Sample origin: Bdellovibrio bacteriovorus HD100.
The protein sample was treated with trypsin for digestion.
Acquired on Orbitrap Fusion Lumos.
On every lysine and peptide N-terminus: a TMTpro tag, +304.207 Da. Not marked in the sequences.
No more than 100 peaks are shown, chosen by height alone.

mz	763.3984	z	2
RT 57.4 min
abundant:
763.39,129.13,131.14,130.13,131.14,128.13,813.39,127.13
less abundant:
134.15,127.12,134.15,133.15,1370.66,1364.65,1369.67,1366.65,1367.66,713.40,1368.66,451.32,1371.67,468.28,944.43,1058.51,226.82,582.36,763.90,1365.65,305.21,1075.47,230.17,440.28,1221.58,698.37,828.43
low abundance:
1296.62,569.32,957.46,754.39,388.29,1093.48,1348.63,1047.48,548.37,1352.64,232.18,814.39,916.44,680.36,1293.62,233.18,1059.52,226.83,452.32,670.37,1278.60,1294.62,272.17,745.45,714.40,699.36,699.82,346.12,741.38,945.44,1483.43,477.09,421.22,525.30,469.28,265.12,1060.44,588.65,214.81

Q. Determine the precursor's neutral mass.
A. First m/z − 1.00728, then × 2: 1524.782 Da.

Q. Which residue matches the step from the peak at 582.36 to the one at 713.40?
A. A residue mass of 131.04, that of methionine (M), matches the observed gap of 131.04.

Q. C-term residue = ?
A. Lysine [K].

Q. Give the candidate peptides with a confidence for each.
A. YTEDMMK [firm]

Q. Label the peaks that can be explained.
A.
y1+: 451.32
y2+: 582.36
y3+: 713.40
y4+: 828.43
y5+: 957.46
y6+: 1058.51
b1+: 468.28
b2+: 569.32
b3+: 698.37
b4+: 813.39
b5+: 944.43
b6+: 1075.47
a1+: 440.28
a3+: 670.37
a5+: 916.44
a6+: 1047.48
prec-H2O++: 754.39
prec++: 763.39
internal-TED: 346.12
cleaved tag: 305.21
reporter ion: 127.12
reporter ion: 127.13
reporter ion: 128.13
reporter ion: 129.13
reporter ion: 130.13
reporter ion: 131.14
reporter ion: 131.14
reporter ion: 133.15
reporter ion: 134.15
reporter ion: 134.15
y1+ isotope: 452.32
b1+ isotope: 469.28
y3+ isotope: 714.40
prec++ isotope: 763.90
b4+ isotope: 814.39
b5+ isotope: 945.44
y6+ isotope: 1059.52

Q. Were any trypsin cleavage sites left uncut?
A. It has none.

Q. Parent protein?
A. Acriflavin resistance protein (acrD, Q6MP63), residues 693 to 699.